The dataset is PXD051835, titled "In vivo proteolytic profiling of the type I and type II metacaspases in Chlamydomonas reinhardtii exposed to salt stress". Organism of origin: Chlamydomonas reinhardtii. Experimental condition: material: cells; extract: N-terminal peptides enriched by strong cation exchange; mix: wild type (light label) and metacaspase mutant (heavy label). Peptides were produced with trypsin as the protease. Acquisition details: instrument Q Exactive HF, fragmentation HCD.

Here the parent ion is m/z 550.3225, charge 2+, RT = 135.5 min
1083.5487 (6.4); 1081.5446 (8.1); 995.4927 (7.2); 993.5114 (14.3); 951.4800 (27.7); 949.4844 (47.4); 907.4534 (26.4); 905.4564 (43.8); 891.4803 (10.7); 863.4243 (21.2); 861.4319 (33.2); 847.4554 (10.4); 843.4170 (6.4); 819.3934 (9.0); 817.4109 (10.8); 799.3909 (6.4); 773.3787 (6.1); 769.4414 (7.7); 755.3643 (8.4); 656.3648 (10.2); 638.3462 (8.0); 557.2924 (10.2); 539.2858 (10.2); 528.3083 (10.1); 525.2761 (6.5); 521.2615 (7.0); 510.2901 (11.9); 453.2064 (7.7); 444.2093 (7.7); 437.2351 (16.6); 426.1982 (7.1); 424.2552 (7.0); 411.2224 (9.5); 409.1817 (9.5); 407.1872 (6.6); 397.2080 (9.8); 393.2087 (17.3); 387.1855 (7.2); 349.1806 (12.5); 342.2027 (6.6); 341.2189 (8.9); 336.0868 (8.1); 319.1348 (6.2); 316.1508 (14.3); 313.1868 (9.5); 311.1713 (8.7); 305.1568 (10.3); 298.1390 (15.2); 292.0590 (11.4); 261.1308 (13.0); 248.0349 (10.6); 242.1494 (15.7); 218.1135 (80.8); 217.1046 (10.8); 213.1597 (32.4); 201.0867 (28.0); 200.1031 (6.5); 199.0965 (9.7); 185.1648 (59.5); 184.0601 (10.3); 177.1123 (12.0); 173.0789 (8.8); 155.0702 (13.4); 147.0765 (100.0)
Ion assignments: y1 +Q 147.0765 | y2 +A 218.1135 | b2 +VI 213.1597 | b5 +IDS 528.3083 | b8 +IAG 769.4414 | y2-H2O 200.1031 | y2-NH3 201.0867 | y3-H2O 313.1868 | b5-H2O 510.2901 | a2 185.1648 | int. IAG 242.1494 | int. IDS-H2O 298.1390 | int. IDS 316.1508 | int. IID 342.2027 | int. DSIA 387.1855
Match: VIIDSIAGIAQ 0.99
Modified residues: none
Calculated mass: 1098.6285 Da
Precursor mass error: +1.8 ppm
Explained intensity: 40%
Bonds covered: 5 of 10
Protein: Ammonium transporter (CHLRE_06g293051v5, A0A2K3DQF8)
Residues: 772-782
Observed mass: 1098.630 Da
Order taken from the database: V1-I2, I3-S5, I6-G8